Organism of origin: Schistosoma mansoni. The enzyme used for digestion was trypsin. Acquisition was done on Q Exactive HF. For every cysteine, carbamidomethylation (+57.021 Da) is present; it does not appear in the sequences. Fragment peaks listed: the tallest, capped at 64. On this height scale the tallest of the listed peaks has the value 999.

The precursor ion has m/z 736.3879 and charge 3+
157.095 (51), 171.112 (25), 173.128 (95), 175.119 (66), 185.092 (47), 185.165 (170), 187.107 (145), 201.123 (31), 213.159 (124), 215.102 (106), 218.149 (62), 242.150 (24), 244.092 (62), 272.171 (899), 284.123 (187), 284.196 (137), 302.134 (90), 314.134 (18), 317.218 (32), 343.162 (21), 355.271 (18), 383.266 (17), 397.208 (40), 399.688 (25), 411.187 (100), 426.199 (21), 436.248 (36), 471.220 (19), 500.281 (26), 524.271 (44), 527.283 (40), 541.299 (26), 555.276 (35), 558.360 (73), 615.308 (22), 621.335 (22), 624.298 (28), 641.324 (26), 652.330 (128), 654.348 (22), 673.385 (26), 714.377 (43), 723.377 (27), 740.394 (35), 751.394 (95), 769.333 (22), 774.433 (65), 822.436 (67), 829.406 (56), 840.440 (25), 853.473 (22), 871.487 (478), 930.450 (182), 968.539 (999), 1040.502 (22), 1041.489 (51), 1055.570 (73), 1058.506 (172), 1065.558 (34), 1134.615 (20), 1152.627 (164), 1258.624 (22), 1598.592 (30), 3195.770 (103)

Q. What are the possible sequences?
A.
#1 VIAVNEGGLSDPSPPTDLQVAK (firm)

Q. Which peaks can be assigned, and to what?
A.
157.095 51 internal PS-CO
171.112 25 internal AV
173.128 95 n/a
175.119 66 n/a
185.092 47 internal PS
185.165 170 a2+
187.107 145 n/a
201.123 31 y2-NH3+
213.159 124 b2+
215.102 106 n/a
218.149 62 y2+
242.150 24 internal LQ
244.092 62 internal NE
272.171 899 n/a
284.123 187 n/a
284.196 137 b3+
302.134 90 n/a
314.134 18 internal PTD
317.218 32 y3+
343.162 21 internal VNE
355.271 18 a4+
383.266 17 b4+
397.208 40 n/a
399.688 25 n/a
411.187 100 internal PPTD
426.199 21 n/a
436.248 36 y8++
471.220 19 n/a
500.281 26 n/a
524.271 44 internal PPTDL
527.283 40 n/a
541.299 26 n/a
555.276 35 internal PTDLQ
558.360 73 y5+
615.308 22 n/a
621.335 22 n/a
624.298 28 n/a
641.324 26 n/a
652.330 128 internal PPTDLQ
654.348 22 internal PTDLQV
673.385 26 y6+
714.377 43 n/a
723.377 27 n/a
740.394 35 b8+
751.394 95 n/a
769.333 22 n/a
774.433 65 y7+
822.436 67 n/a
829.406 56 n/a
840.440 25 n/a
853.473 22 b9+
871.487 478 y8+
930.450 182 n/a
968.539 999 y9+
1040.502 22 n/a
1041.489 51 n/a
1055.570 73 y10+
1058.506 172 n/a
1065.558 34 n/a
1134.615 20 y11-H2O+
1152.627 164 y11+
1258.624 22 n/a
1598.592 30 n/a
3195.770 103 n/a
Another precursor seems to contribute: DVSIQTDVDLDPR (2+), giving y1+ (175.119), b2+ (215.102), y2+ (272.171), b3+ (302.134), y4+ (500.281), y5+ (615.308), y6+ (714.377), y7+ (829.406), y8+ (930.450), y9+ (1058.506), y11+ (1258.624)